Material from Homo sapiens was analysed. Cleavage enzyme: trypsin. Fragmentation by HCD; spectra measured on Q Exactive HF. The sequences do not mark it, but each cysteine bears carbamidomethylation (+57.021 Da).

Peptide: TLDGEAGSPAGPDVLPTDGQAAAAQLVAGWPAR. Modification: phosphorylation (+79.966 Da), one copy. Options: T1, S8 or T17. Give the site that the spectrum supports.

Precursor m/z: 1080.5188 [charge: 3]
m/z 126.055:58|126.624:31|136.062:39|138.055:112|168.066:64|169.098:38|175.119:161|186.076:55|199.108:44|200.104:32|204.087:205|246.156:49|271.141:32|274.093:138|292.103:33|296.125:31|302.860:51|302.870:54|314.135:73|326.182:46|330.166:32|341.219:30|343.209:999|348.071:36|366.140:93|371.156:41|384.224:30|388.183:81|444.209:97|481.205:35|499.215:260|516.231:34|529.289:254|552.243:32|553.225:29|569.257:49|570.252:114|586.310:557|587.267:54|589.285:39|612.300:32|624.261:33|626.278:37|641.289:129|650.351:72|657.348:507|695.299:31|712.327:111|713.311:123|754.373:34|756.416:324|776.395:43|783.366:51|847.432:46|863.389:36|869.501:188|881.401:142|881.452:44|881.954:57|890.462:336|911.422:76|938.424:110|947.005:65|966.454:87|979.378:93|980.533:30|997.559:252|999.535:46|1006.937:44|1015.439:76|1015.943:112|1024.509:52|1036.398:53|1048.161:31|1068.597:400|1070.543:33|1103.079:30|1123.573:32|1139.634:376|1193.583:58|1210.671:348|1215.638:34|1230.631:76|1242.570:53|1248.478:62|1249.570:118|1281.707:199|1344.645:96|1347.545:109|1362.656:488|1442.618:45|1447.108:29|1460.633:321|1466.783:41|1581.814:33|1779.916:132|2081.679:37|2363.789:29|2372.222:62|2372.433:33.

The peptide is TLDGEAGS[Phospho]PAGPDVLPTDGQAAAAQLVAGWPAR, with the modification on S8. b3 at 330.166, b5 at 516.231 and b6 at 587.267: consistent with S8, not with T1. With the modification on S8 there is a fit to y18^2+ at 890.462, b15 at 1460.633 and y18 at 1779.916; with it on T17 there is not.

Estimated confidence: 0.99
Ions assigned: 175.119: y1; 246.156: y2; 343.209: y3; 529.289: y4; 586.310: y5; 657.348: y6; 756.416: y7; 869.501: y8; 997.559: y9; 1068.597: y10; 1139.634: y11; 1210.671: y12; 1281.707: y13; 1466.783: y15; 1581.814: y16; 1779.916: y18; 890.462: y18^2+; 947.005: y19^2+; 1362.656: y28^2+; 330.166: b3; 516.231: b5; 587.267: b6; 979.378: b10; 1036.398: b11; 1248.478: b13; 1347.545: b14; 1460.633: b15; 326.182: y3-NH3; 980.533: y9-NH3; 881.452: y18-H2O^2+; 881.954: y18-NH3^2+; 569.257: b6-H2O; 626.278: b7-H2O; 713.311: b8-H3PO4; 881.401: b10-H3PO4; 938.424: b11-H3PO4; 1249.570: b14-H3PO4; 1442.618: b15-H2O; 169.098: int. PA; 199.108: int. PT; 200.104: int. QA; 271.141: int. QAA; 296.125: int. PTD-H2O; 314.135: int. PTD; 341.219: int. QLV; 371.156: int. PTDG; 384.224: int. AAQL; 499.215: int. PTDGQ; 570.252: int. PTDGQA